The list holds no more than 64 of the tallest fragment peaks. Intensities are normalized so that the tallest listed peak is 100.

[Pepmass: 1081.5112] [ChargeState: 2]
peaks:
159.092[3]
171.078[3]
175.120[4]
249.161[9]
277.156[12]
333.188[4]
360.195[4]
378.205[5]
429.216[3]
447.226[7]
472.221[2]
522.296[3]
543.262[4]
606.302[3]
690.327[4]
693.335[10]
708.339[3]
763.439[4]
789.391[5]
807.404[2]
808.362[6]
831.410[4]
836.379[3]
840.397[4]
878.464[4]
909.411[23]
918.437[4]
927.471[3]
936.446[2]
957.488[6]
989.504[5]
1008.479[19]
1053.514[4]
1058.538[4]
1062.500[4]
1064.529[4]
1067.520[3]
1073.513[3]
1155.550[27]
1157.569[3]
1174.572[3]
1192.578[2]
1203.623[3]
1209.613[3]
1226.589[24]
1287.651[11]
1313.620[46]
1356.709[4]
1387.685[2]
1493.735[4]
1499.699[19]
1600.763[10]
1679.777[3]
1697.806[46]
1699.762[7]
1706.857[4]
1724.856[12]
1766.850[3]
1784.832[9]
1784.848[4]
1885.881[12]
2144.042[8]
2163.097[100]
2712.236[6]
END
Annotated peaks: y1 at 175.12, y3 at 333.19, y5 at 606.30, y6 at 693.34, y7 at 808.36, y8 at 909.41, y9 at 1008.48, y10 at 1155.55, y11 at 1226.59, y12 at 1313.62, y13 at 1499.70, y15 at 1697.81, y16 at 1784.83, y17 at 1885.88, b2 at 277.16, b3 at 378.21, b8 at 936.45, y15-H2O at 1679.78, y15-H2O^2 at 840.40, b3-H2O at 360.20, b4-H2O at 447.23, b7-H2O at 831.41, b8-H2O at 918.44, a2 at 249.16, internal SPTW at 472.22, internal PTWSA at 543.26, internal PTWSAF at 690.33, imm. W at 159.09
First choice: IYTSPTWSAFVTDSSWSAR
Confidence in the match: 99%
Runners-up: n/a
Error: -1.8 ppm | Bond coverage: 14 of 18 | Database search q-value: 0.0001

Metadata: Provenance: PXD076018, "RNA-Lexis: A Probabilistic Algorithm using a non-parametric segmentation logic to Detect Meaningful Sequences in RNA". Species of origin: Homo sapiens. Proteins were digested with trypsin. Instrument of acquisition: Orbitrap Exploris 480. Fragments with a clear isotope pattern were recalculated as singly charged ions.